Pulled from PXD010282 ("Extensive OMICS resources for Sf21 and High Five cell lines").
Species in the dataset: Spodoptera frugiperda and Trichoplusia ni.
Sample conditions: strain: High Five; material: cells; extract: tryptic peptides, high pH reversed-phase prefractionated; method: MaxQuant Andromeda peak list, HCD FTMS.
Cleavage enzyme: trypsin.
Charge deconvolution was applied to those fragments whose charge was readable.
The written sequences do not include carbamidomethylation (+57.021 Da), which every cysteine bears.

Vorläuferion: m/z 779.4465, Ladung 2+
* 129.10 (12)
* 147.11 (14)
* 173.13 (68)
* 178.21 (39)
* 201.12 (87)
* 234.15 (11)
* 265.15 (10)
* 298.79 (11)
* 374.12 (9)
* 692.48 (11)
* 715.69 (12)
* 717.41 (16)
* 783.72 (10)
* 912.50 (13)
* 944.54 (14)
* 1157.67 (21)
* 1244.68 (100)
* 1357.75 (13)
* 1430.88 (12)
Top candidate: TVISGGVNLAEALVSK
Match confidence: 0.99
Molecular formula: C68H120N18O23
Mass error: +0.7 ppm
Share of listed intensity explained: 76%
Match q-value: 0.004
Protein's organism: Trichoplusia ni
Observed mass: 1556.878 Da
Specificity: one end was not made by the enzyme
Order not fixed by the main ion series: T1-V2, G5-V7, N8-L9, E11-V14
Peak identities:
| m/z | ion |
|---|---|
| 129.10 | y1-H2O |
| 147.11 | y1 |
| 173.13 | a2 |
| 201.12 | b2 |
| 234.15 | y2 |
| 717.41 | y7 |
| 912.50 | b10 |
| 944.54 | y9 |
| 1157.67 | y12 |
| 1244.68 | y13 |
| 1357.75 | y14 |